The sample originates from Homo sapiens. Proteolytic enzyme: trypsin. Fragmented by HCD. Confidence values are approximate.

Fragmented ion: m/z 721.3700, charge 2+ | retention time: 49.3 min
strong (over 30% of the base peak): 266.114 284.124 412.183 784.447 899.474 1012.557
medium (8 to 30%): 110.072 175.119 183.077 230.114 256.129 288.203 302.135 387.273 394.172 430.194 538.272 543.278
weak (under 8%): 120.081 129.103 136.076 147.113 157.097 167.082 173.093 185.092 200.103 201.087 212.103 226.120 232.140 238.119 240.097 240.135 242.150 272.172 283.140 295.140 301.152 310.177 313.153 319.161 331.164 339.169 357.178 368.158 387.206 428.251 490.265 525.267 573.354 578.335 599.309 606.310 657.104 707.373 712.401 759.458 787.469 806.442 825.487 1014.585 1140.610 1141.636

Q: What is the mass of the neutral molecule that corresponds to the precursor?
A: The expression (m/z − 1.00728) × 2 evaluates to 1440.725 Da.

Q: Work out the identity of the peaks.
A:
175.119 → y1 +R
288.203 → y2 +I
387.273 → y3 +V
573.354 → y4 +W
784.447 → y6 +PN
899.474 → y7 +D
1012.557 → y8 +I
1140.610 → y9 +Q
201.087 → b2 +[Acetyl]-GT
302.135 → b3 +T
430.194 → b4 +Q
543.278 → b5 +I
183.077 → b2-H2O
284.124 → b3-H2O
412.183 → b4-H2O
525.267 → b5-H2O
173.093 → a2
212.103 → internal PN
230.114 → internal TQ
242.150 → internal QI
313.153 → internal TTQ-H2O
331.164 → internal TTQ
357.178 → internal QID

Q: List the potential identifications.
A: [Acetyl]-GTTQIDPNWVIR (0.90)

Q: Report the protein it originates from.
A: Thrombospondin-2 (THBS2, P35442), residues 971 to 982.